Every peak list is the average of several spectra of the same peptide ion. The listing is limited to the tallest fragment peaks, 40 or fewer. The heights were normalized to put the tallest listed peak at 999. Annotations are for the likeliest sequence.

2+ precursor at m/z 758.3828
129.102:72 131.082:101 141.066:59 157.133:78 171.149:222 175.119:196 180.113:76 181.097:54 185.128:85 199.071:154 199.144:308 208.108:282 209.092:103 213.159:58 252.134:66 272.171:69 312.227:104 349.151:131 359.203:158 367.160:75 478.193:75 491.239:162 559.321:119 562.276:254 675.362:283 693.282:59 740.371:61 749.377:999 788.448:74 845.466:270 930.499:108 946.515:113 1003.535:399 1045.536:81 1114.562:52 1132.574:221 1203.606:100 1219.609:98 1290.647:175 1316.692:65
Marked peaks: {"precursor-H2O^2": 749.377, "y11": 1003.535, "y7": 675.362, "b2-H2O": 208.108, "y9": 845.466, "y6": 562.276, "y12": 1132.574, "y1": 175.119, "y14": 1290.647, "y5": 491.239, "y10": 946.515, "b2-NH3": 209.092, "y13": 1219.609, "int(IA)": 185.128, "int(IA-CO)": 157.133, "b4-NH3": 367.160, "y8": 788.448, "y12-H2O": 1114.562}
What it could be:
1. QPASEGTGIIAGGAMR: 0.99
Modified residues: none
Chemical formula: C62H106N20O22S
Theoretical neutral mass: 1514.7511 Da
Intensity explained: 63%
Bond coverage: 11 of 15
Protein match: Small ribosomal subunit protein uS5 (rpsE, P0A7W1)
Protein's organism: Escherichia coli
Residues the ladder does not order: Q1-P2, G12-M15

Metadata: The sample is from Escherichia coli. For these spectra the fragmentation method was HCD.